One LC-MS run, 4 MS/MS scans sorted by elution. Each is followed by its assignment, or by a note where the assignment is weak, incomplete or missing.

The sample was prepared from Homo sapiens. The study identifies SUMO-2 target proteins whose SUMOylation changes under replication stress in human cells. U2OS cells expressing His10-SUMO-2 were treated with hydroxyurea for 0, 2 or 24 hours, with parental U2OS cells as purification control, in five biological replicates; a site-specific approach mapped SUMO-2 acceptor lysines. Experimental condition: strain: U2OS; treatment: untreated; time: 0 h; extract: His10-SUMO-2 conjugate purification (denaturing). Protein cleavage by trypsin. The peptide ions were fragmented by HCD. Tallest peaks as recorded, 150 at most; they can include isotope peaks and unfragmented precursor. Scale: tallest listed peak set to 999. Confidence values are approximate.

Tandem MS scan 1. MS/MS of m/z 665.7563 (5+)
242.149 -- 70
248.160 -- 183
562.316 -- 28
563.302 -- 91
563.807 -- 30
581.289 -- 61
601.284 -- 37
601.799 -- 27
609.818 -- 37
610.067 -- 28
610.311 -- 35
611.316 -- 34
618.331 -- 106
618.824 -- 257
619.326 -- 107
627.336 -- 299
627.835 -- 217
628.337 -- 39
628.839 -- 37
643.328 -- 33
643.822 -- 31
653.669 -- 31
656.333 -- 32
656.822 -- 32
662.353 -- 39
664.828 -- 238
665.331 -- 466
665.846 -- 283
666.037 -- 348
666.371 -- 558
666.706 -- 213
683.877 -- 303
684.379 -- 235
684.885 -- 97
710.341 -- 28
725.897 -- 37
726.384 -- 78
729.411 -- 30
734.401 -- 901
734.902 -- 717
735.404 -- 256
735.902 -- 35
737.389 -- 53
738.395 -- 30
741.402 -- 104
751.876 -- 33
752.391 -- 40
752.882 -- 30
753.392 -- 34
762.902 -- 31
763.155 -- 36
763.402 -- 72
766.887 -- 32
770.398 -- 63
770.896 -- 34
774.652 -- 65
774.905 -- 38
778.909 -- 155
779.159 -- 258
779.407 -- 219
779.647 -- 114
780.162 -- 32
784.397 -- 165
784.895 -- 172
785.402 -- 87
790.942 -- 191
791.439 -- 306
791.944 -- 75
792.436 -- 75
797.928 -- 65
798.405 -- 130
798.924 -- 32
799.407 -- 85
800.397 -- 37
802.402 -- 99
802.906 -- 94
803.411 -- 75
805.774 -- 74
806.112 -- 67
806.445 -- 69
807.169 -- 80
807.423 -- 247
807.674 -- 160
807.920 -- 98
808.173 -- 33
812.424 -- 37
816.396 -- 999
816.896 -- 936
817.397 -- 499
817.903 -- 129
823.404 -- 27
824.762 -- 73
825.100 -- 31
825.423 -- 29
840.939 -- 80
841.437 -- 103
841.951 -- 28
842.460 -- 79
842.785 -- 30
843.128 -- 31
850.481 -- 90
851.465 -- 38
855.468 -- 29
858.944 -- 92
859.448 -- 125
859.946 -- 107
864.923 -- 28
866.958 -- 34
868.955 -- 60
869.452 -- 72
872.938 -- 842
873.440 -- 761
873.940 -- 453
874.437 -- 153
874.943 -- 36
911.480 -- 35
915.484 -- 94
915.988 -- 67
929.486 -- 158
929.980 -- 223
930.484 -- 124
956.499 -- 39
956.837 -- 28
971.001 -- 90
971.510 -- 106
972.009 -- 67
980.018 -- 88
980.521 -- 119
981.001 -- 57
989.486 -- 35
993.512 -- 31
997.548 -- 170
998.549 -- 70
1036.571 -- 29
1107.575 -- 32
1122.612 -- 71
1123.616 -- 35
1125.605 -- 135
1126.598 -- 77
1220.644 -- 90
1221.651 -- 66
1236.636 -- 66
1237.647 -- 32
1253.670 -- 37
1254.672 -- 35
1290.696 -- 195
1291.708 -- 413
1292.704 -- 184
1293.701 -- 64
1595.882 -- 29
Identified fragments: 248.160 y2 +TK, 581.289 y5 +FGE, 737.389 y6 +R, 850.481 y7 +L, 997.548 y8 +F, 1125.605 y9 +Q, 563.302 y9^2+, 1253.670 y10 +Q, 627.336 y10^2+, 683.877 y11^2+ +L, 734.401 y12^2+ +T, 790.942 y13^2+ +I, 741.402 b6, 751.876 b12^2+, 816.396 b13^2+ +E, 872.938 b14^2+ +I, 929.486 b15^2+ +I, 980.018 b16^2+ +T, 653.669 b16^3+, 915.484 b22^3+, 980.521 y8-17, 1236.636 y10-17, 618.331 y10-18^2+, 618.824 y10-17^2+, 725.897 y12-17^2+, 971.001 b16-18^2+, 662.353 precursor-17^5+, 242.149 internal LQ, 563.807 y9^2+ isotope, 619.326 y10-17^2+ isotope, 627.835 y10^2+ isotope, 628.337 y10^2+ 2nd isotope, 628.839 y10^2+ 3rd isotope, 684.379 y11^2+ isotope, 684.885 y11^2+ 2nd isotope, 734.902 y12^2+ isotope, 735.404 y12^2+ 2nd isotope, 735.902 y12^2+ 3rd isotope, 738.395 y6 isotope, 791.439 y13^2+ isotope, 791.944 y13^2+ 2nd isotope, 816.896 b13^2+ isotope, 817.397 b13^2+ 2nd isotope, 817.903 b13^2+ 3rd isotope, 873.440 b14^2+ isotope, 873.940 b14^2+ 2nd isotope, 874.437 b14^2+ 3rd isotope, 929.980 b15^2+ isotope, 930.484 b15^2+ 2nd isotope, 971.510 b16-18^2+ isotope, 972.009 b16-18^2+ 2nd isotope, 998.549 y8 isotope, 1237.647 y10-17 isotope, 1254.672 y10 isotope
Candidate sequences:
1) VLDRWAIM(+15.99)SREEEIITLQQFLRFGETK: secure
Modifications: oxidation on M8
Intensity explained: 57%
Protein match: Zinc finger protein basonuclin-2 (BNC2, Q6ZN30)
Neutral mass: 3323.745 Da

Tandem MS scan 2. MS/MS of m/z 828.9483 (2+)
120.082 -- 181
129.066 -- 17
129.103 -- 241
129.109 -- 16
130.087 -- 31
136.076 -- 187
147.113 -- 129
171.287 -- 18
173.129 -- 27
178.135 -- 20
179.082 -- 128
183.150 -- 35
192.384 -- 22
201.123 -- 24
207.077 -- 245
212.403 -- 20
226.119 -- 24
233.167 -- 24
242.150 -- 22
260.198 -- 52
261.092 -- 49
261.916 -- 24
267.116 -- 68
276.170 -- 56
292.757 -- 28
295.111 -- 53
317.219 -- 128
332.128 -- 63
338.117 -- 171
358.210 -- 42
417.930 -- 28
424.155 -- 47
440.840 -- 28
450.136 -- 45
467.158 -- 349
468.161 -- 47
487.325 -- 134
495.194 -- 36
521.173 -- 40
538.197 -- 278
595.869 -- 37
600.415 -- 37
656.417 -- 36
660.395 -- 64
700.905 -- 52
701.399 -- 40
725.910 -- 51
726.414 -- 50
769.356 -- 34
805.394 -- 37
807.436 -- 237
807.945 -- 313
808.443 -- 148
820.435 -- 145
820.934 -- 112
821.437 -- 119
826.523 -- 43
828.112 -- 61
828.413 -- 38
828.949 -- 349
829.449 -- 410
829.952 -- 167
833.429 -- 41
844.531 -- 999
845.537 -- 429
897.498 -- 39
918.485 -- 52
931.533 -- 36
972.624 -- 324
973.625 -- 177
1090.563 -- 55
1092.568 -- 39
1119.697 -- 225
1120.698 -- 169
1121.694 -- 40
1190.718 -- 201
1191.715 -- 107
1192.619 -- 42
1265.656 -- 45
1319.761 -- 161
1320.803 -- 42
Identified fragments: 147.113 y1 +K, 260.198 y2 +L, 317.219 y3 +G, 487.325 y5 +GI, 600.415 y6 +L, 844.531 y8 +PF, 972.624 y9 +K, 1119.697 y10 +F, 1190.718 y11 +A, 595.869 y11^2+, 1319.761 y12 +E, 660.395 y12^2+, 725.910 y13^2+ +M, 207.077 b1 +(+43.01)-Y, 338.117 b2 +M, 467.158 b3 +E, 538.197 b4 +A, 129.103 y1-18, 130.087 y1-17, 179.082 a1, 820.435 precursor-17^2+, 828.949 precursor^2+, 261.092 internal ME, 276.170 internal FK, 332.128 internal MEA, 120.082 immonium F, 136.076 immonium Y, 468.161 b3 isotope, 726.414 y13^2+ isotope, 820.934 precursor-17^2+ isotope, 821.437 precursor-17^2+ 2nd isotope, 829.449 precursor^2+ isotope, 829.952 precursor^2+ 2nd isotope, 845.537 y8 isotope, 973.625 y9 isotope, 1120.698 y10 isotope, 1121.694 y10 2nd isotope, 1191.715 y11 isotope
Candidate sequences:
1) (+43.01)-YMEAFKPFLGIGLK: secure
Modifications: carbamylation on the N-terminus
Intensity explained: 76%
Protein match: Importin subunit beta-1 (KPNB1, Q14974)
Neutral mass: 1655.882 Da

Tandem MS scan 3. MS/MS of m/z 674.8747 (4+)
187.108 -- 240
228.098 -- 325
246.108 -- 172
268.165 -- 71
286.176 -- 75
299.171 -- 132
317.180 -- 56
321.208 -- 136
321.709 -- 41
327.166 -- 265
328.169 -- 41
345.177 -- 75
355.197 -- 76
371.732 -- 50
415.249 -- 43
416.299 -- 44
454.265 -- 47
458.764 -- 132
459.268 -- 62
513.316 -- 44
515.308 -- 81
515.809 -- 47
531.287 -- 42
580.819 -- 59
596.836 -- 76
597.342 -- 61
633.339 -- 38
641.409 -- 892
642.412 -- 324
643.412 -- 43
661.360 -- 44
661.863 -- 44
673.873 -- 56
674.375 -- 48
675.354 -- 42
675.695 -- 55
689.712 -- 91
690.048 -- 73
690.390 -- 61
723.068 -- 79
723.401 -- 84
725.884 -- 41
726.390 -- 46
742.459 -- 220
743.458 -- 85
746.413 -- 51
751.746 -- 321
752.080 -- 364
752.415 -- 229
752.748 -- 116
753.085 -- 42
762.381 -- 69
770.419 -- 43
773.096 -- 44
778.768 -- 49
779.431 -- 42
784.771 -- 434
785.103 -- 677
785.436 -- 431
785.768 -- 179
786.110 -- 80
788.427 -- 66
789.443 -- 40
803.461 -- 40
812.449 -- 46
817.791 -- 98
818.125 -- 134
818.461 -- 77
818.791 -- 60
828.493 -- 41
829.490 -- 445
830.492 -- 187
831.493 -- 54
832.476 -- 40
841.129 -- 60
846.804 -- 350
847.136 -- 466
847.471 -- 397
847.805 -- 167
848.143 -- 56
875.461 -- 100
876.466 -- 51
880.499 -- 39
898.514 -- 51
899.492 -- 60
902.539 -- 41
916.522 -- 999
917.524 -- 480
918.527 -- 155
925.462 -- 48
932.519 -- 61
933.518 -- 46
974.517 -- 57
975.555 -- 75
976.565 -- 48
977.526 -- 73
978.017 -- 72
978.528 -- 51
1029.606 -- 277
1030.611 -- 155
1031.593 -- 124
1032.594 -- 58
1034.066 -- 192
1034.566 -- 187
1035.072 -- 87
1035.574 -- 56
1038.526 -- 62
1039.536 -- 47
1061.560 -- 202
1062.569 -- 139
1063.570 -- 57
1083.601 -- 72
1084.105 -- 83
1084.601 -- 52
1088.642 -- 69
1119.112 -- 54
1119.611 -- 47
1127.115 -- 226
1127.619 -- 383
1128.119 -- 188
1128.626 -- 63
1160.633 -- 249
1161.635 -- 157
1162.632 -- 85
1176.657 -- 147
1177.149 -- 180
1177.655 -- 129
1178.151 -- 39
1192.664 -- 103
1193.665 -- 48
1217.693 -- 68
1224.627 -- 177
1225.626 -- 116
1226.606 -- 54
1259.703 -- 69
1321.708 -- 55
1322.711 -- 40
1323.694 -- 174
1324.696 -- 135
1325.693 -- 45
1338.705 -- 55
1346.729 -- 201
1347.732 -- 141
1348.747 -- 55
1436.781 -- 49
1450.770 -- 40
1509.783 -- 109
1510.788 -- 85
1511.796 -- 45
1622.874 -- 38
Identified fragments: 416.299 y3 +RLK, 641.409 y5 +PQ, 321.208 y5^2+, 742.459 y6 +T, 371.732 y6^2+, 829.490 y7 +S, 415.249 y7^2+, 916.522 y8 +S, 458.764 y8^2+, 1029.606 y9 +L, 515.308 y9^2+, 1192.664 y10 +Y, 596.836 y10^2+, 1321.708 y11 +E, 661.360 y11^2+, 1450.770 y12 +E, 725.884 y12^2+, 977.526 y16^2+, 1034.066 y17^2+ +I, 689.712 y17^3+, 1083.601 y18^2+ +V, 1127.115 y19^2+ +S, 751.746 y19^3+, 1176.657 y20^2+ +V, 784.771 y20^3+, 817.791 y21^3+ +V, 846.804 y22^3+ +S, 246.108 b3 +SAS, 345.177 b4 +V, 898.514 y8-18, 899.492 y8-17, 228.098 b3-18, 327.166 b4-18, 812.449 b9-18, 317.180 a4, 187.108 internal SV, 268.165 internal SVV-18, 286.176 internal SVV, 321.709 y5^2+ isotope, 328.169 b4-18 isotope, 459.268 y8^2+ isotope, 515.809 y9^2+ isotope, 597.342 y10^2+ isotope, 642.412 y5 isotope, 643.412 y5 2nd isotope, 661.863 y11^2+ isotope, 690.048 y17^3+ isotope, 726.390 y12^2+ isotope, 743.458 y6 isotope, 752.080 y19^3+ isotope, 752.415 y19^3+ 2nd isotope, 752.748 y19^3+ 3rd isotope, 785.103 y20^3+ isotope, 785.436 y20^3+ 2nd isotope, 785.768 y20^3+ 3rd isotope, 818.125 y21^3+ isotope, 818.461 y21^3+ 2nd isotope, 818.791 y21^3+ 3rd isotope, 830.492 y7 isotope, 831.493 y7 2nd isotope, 847.136 y22^3+ isotope, 847.471 y22^3+ 2nd isotope, 847.805 y22^3+ 3rd isotope, 917.524 y8 isotope, 918.527 y8 2nd isotope, 1030.611 y9 isotope, 1034.566 y17^2+ isotope, 1035.072 y17^2+ 2nd isotope, 1035.574 y17^2+ 3rd isotope, 1084.105 y18^2+ isotope, 1084.601 y18^2+ 2nd isotope, 1127.619 y19^2+ isotope, 1128.119 y19^2+ 2nd isotope, 1128.626 y19^2+ 3rd isotope, 1177.149 y20^2+ isotope, 1177.655 y20^2+ 2nd isotope, 1178.151 y20^2+ 3rd isotope, 1193.665 y10 isotope, 1322.711 y11 isotope
Candidate sequences:
1) SASVVSVISRFLEEYLSSTPQRLK: secure
Modifications: none
Intensity explained: 72%
Protein match: Dolichyl-diphosphooligosaccharide--protein glycosyltransferase subunit DAD1 (DAD1, P61803)
Neutral mass: 2695.470 Da

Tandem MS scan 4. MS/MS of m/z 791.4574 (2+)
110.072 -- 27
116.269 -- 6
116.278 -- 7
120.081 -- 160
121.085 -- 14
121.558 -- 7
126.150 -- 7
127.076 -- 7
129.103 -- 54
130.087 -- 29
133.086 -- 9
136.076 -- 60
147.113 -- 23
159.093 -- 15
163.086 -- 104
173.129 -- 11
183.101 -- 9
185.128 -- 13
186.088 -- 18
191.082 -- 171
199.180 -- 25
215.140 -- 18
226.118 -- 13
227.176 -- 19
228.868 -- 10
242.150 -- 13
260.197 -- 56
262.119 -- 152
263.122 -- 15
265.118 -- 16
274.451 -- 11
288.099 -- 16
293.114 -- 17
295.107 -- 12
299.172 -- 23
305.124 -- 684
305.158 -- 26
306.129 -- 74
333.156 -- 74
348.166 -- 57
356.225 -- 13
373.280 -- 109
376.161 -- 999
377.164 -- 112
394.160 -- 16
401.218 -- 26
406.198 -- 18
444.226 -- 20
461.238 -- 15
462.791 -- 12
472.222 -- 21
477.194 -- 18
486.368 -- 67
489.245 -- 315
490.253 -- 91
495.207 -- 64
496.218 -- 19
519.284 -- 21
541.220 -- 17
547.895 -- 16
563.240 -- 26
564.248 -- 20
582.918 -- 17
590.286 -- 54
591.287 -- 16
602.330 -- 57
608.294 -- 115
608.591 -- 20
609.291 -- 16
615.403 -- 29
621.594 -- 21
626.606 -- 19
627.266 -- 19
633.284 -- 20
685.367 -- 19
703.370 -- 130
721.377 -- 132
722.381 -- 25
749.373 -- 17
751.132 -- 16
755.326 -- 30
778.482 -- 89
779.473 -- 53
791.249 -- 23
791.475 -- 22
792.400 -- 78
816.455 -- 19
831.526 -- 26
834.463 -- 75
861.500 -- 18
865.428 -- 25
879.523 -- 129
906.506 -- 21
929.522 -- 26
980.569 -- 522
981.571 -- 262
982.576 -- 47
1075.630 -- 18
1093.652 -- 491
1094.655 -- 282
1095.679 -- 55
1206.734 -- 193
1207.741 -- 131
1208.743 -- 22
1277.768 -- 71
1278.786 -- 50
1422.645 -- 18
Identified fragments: 147.113 y1 +K, 260.197 y2 +L, 373.280 y3 +L, 486.368 y4 +I, 615.403 y5 +E, 778.482 y6 +Y, 879.523 y7 +T, 980.569 y8 +T, 1093.652 y9 +L, 1206.734 y10 +L, 129.103 y1-18, 130.087 y1-17, 861.500 y7-18, 1075.630 y9-18, 394.160 internal TYE, 406.198 internal YEI, 495.207 internal TTYE, 519.284 internal YEIL, 120.081 immonium F, 136.076 immonium Y, 121.085 immonium F isotope, 981.571 y8 isotope, 982.576 y8 2nd isotope, 1094.655 y9 isotope, 1207.741 y10 isotope, 1208.743 y10 2nd isotope
Candidate sequences:
1) FN(+0.98)ILLTTYEILLK: uncertain
2) FNILLTTYEILLK as its M+1 isotope: uncertain
The 1 Da shift has two readings: isotope or deamidation.
Protein match: Chromodomain-helicase-DNA-binding protein 1 (CHD1, O14646)
Neutral mass: 1580.900 Da